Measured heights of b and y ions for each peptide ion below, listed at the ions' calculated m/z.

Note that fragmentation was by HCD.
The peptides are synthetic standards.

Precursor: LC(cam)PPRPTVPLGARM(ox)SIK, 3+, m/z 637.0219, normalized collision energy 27
147.113 8.6 (y(1)) | 260.197 0.6 (y(2)) | 274.122 24.2 (b(2)) | 389.716 0.7 (y(7)++) | 461.252 1.0 (b(8)++) |
494.784 12.2 (y(9)++) | 509.779 0.7 (b(9)++) | 566.321 0.5 (b(10)++) | 721.403 1.1 (y(6)) | 721.419 1.1 (y(13)++) |
769.945 3.0 (y(14)++) | 778.424 2.8 (y(7)) | 818.472 100.0 (y(15)++) | 825.434 2.2 (b(15)++) | 881.976 7.9 (b(16)++) |
891.508 0.6 (y(8)) | 898.487 3.1 (y(16)++) | 921.497 6.1 (b(8)) | 988.561 2.7 (y(9))

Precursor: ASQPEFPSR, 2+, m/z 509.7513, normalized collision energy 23
159.076 2.5 (b(2)) | 175.119 0.5 (y(1)) | 262.151 0.4 (y(2)) | 287.135 6.5 (b(3)) | 318.161 0.1 (y(5)++) |
359.204 9.9 (y(3)) | 366.687 15.8 (y(6)++) | 384.188 0.6 (b(4)) | 430.717 6.9 (y(7)++) | 474.233 1.2 (y(8)++) |
506.272 5.3 (y(4)) | 513.230 0.6 (b(5)) | 635.315 2.4 (y(5)) | 660.299 1.4 (b(6)) | 732.367 100.0 (y(6)) |
844.384 0.8 (b(8)) | 860.426 2.2 (y(7))

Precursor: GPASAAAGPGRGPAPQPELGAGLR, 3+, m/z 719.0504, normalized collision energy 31
155.081 17.9 (b(2)) | 175.119 5.9 (y(1)) | 226.119 23.6 (b(3)) | 313.151 9.2 (b(4)) | 384.188 8.6 (b(5)) |
406.735 3.8 (y(8)++) | 455.225 7.0 (b(6)) | 473.283 3.1 (y(5)) | 519.291 5.1 (y(10)++) | 526.262 6.6 (b(7)) |
559.789 1.1 (b(14)++) | 583.283 1.4 (b(8)) | 586.367 5.4 (y(6)) | 608.315 1.7 (b(15)++) | 672.344 4.9 (b(16)++) |
709.897 2.0 (y(14)++) | 738.408 1.5 (y(15)++) | 786.934 42.8 (y(16)++) | 812.462 25.5 (y(8)) | 815.445 100.0 (y(17)++) |
850.963 81.8 (y(18)++) | 886.482 89.2 (y(19)++) | 922.000 40.3 (y(20)++) | 940.521 2.1 (y(9)) | 965.516 40.8 (y(21)++) |
1001.035 21.8 (y(22)++) | 1037.574 6.4 (y(10)) | 1118.570 6.0 (b(14)) | 1262.685 2.4 (y(13)) | 1343.682 1.2 (b(16))

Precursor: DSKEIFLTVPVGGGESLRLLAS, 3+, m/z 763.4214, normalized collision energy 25
106.050 3.5 (y(1)) | 177.087 7.8 (y(2)) | 290.171 0.9 (y(3)) | 360.682 0.8 (b(6)++) | 417.224 1.4 (b(7)++) |
460.204 1.3 (b(4)) | 467.748 7.2 (b(8)++) | 517.282 4.6 (b(9)++) | 559.356 3.3 (y(5)) | 565.808 3.6 (b(10)++) |
573.288 4.5 (b(5)) | 615.342 1.6 (b(11)++) | 628.354 100.0 (y(13)++) | 672.440 2.0 (y(6)) | 677.888 5.9 (y(14)++) |
720.356 5.9 (b(6)) | 728.412 2.7 (y(15)++) | 759.472 4.8 (y(7)) | 833.440 7.5 (b(7)) | 888.515 2.3 (y(8)) |
934.488 12.5 (b(8)) | 943.505 4.0 (b(18)++) | 945.536 4.8 (y(9)) | 1000.047 8.8 (b(19)++) | 1002.558 8.6 (y(10)) |
1033.556 24.4 (b(9)) | 1056.589 6.3 (b(20)++) | 1059.579 18.0 (y(11)) | 1092.107 2.2 (b(21)++) | 1158.648 3.0 (y(12)) |
1229.678 1.4 (b(11)) | 1255.700 22.7 (y(13))

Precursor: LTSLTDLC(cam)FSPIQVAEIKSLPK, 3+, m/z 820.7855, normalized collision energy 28
147.113 29.8 (y(1)) | 215.139 58.5 (b(2)) | 244.166 43.4 (y(2)) | 302.171 21.3 (b(3)) | 631.330 18.8 (b(6)) |
661.906 27.2 (y(12)++) | 705.422 46.7 (y(13)++) | 778.956 34.8 (y(14)++) | 858.971 93.0 (y(15)++) | 885.540 38.6 (y(8)) |
915.513 63.3 (y(16)++) | 973.027 74.8 (y(17)++) | 1023.551 100.0 (y(18)++) | 1123.609 67.3 (y(20)++)

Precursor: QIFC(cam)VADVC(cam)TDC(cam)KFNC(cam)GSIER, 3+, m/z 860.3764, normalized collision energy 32
175.119 60.5 (y(1)) | 242.150 40.5 (b(2)) | 304.162 16.8 (y(2)) | 389.218 25.5 (b(3)) | 417.246 13.2 (y(3)) |
555.772 7.4 (y(9)++) | 561.299 36.4 (y(5)) | 635.787 35.4 (y(10)++) | 693.300 8.3 (y(11)++) | 721.330 43.2 (y(6)) |
743.824 12.5 (y(12)++) | 823.840 63.9 (y(13)++) | 835.373 74.2 (y(7)) | 873.374 65.3 (y(14)++) | 930.887 34.4 (y(15)++) |
966.406 84.4 (y(16)++) | 982.441 100.0 (y(8)) | 1015.940 41.3 (y(17)++) | 1095.955 30.5 (y(18)++) | 1110.536 28.1 (y(9)) |
1169.490 28.4 (y(19)++) | 1270.567 45.4 (y(10)) | 1385.594 29.4 (y(11)) | 1486.641 39.3 (y(12)) | 1646.672 38.5 (y(13)) |
1931.804 8.7 (y(16))

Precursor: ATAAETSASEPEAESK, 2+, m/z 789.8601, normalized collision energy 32
147.113 3.2 (y(1)) | 173.092 14.8 (b(2)) | 234.145 17.3 (y(2)) | 244.129 30.3 (b(3)) | 315.166 23.0 (b(4)) |
363.187 8.0 (y(3)) | 434.225 18.1 (y(4)) | 444.209 11.2 (b(5)) | 474.219 1.9 (y(9)++) | 545.257 5.7 (b(6)) |
563.267 2.2 (y(5)) | 568.259 0.9 (y(11)++) | 632.289 3.0 (b(7)) | 632.781 0.4 (y(12)++) | 660.320 100.0 (y(6)) |
668.299 1.4 (y(13)++) | 703.326 1.9 (b(8)) | 754.342 1.5 (y(15)++) | 789.362 13.4 (y(7)) | 790.358 5.3 (b(9)) |
876.395 45.8 (y(8)) | 919.400 0.6 (b(10)) | 947.432 33.2 (y(9)) | 1016.453 3.7 (b(11)) | 1034.464 46.7 (y(10)) |
1135.511 52.9 (y(11)) | 1264.554 22.4 (y(12)) | 1335.591 10.4 (y(13)) | 1406.628 5.0 (y(14))

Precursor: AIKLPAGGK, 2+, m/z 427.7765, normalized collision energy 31
147.113 4.1 (y(1)) | 185.128 7.7 (b(2)) | 204.134 3.9 (y(2)) | 215.126 1.1 (y(5)++) | 261.156 12.7 (y(3)) |
313.223 2.3 (b(3)) | 332.193 5.8 (y(4)) | 335.716 19.2 (y(7)++) | 392.258 5.4 (y(8)++) | 426.307 12.4 (b(4)) |
429.246 100.0 (y(5)) | 523.360 0.3 (b(5)) | 542.330 46.7 (y(6)) | 651.419 0.3 (b(7)) | 670.425 55.2 (y(7)) |
708.440 0.3 (b(8)) | 783.509 1.8 (y(8))

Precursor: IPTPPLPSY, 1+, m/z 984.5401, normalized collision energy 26
211.144 2.1 (b(2)) | 269.113 0.2 (y(2)) | 312.192 1.2 (b(3)) | 366.166 6.3 (y(3)) | 409.245 6.8 (b(4)) |
479.250 0.6 (y(4)) | 506.297 5.3 (b(5)) | 576.303 2.7 (y(5)) | 619.381 43.0 (b(6)) | 673.356 100.0 (y(6)) |
716.434 1.1 (b(7)) | 774.403 7.8 (y(7)) | 803.466 2.9 (b(8)) | 871.456 7.2 (y(8))

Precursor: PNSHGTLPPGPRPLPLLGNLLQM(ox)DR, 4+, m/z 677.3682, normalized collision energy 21
175.119 5.0 (y(1)) | 283.124 6.1 (y(4)++) | 290.146 8.2 (y(2)) | 339.666 18.6 (y(5)++) | 354.177 2.7 (b(7)++) |
396.208 14.9 (y(6)++) | 402.704 4.6 (b(8)++) | 437.181 21.0 (y(3)) | 453.229 12.1 (y(7)++) | 474.593 4.1 (b(14)+++) |
481.740 15.2 (y(8)++) | 506.944 8.1 (b(15)+++) | 538.282 10.2 (y(9)++) | 544.639 12.8 (b(16)+++) | 565.240 100.0 (y(4)) |
582.333 25.6 (b(17)+++) | 601.341 21.6 (b(18)+++) | 639.355 43.9 (b(19)+++) | 667.375 21.1 (y(18)+++) | 677.050 60.8 (b(20)+++) |
707.347 16.0 (b(7)) | 711.386 22.3 (b(14)++) | 714.744 5.7 (b(21)+++) | 757.430 3.8 (b(22)+++) | 757.760 2.3 (y(21)+++) |
791.408 11.9 (y(6)) | 803.446 2.2 (y(22)+++) | 806.442 3.3 (b(23)+++) | 816.454 74.8 (b(16)++) | 832.457 2.7 (y(23)+++) |
872.996 30.1 (b(17)++) | 874.996 2.6 (y(15)++) | 901.507 31.7 (b(18)++) | 903.506 3.5 (y(16)++) | 905.451 7.7 (y(7)) |
952.033 6.3 (y(17)++) | 958.529 46.9 (b(19)++) | 962.472 14.5 (y(8)) | 1000.559 3.1 (y(18)++) | 1015.071 13.7 (b(20)++) |
1071.613 2.3 (b(21)++)

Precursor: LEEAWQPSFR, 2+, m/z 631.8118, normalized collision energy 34
175.119 57.2 (y(1)) | 243.134 68.3 (b(2)) | 322.187 5.0 (y(2)) | 372.177 23.3 (b(3)) | 409.219 7.3 (y(3)) |
443.214 10.1 (b(4)) | 506.272 100.0 (y(4)) | 629.293 6.0 (b(5)) | 634.331 40.2 (y(5)) | 820.410 44.4 (y(6)) |
891.447 32.5 (y(7)) | 1020.490 42.4 (y(8)) | 1149.532 12.4 (y(9))

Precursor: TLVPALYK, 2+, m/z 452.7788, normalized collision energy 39
147.113 25.6 (y(1)) | 215.139 100.0 (b(2)) | 296.179 11.1 (y(5)++) | 310.176 61.2 (y(2)) | 314.207 1.5 (b(3)) |
423.260 25.8 (y(3)) | 494.297 15.8 (y(4)) | 591.350 56.5 (y(5)) | 690.419 16.9 (y(6)) | 803.503 0.5 (y(7))

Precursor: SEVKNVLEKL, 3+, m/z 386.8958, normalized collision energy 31
132.102 30.5 (y(1)) | 217.082 58.1 (b(2)) | 260.197 100.0 (y(2)) | 316.150 12.1 (b(3)) | 389.239 38.8 (y(3)) |
422.269 13.2 (y(7)++) | 502.324 34.4 (y(4)) | 558.288 33.5 (b(5)) | 657.357 17.0 (b(6)) | 715.435 16.6 (y(6))